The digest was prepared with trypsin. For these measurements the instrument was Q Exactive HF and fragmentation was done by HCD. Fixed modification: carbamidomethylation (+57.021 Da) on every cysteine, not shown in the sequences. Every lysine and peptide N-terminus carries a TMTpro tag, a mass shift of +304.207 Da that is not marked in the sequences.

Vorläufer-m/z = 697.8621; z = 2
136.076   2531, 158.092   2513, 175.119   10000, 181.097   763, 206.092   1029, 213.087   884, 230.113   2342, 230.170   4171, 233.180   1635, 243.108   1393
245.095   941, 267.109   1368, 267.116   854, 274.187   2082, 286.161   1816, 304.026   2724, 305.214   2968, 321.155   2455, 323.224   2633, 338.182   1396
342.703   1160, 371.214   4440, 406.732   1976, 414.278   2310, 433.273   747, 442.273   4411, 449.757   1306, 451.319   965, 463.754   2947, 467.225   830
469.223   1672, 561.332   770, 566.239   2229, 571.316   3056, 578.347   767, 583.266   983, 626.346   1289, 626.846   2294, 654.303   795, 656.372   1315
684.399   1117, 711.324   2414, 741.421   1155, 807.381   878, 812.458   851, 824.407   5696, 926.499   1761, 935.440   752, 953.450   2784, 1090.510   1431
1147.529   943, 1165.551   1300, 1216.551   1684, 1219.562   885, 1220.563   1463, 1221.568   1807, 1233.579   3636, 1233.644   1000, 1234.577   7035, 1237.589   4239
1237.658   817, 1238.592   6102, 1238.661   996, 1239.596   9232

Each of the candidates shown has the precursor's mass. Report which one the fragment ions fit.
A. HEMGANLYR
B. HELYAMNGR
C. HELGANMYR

The answer is HELGANMYR, option C.

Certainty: very high
Interpreted peaks: {"immonium Y": 136.076, "y1-NH3": 158.092, "y1": 175.119, "internal GAN": 243.108, "whole tag": 305.214, "y2-NH3": 321.155, "y2": 338.182, "b4++": 371.214, "b5++": 406.732, "a1": 414.278, "b1": 442.273, "b6++": 463.754, "y3": 469.223, "y4-NH3": 566.239, "b2": 571.316, "y4": 583.266, "y5": 654.303, "b3": 684.399, "y6": 711.324, "b4": 741.421, "y7-NH3": 807.381, "b5": 812.458, "y7": 824.407, "b6": 926.499, "y8-H2O": 935.440, "y8": 953.450}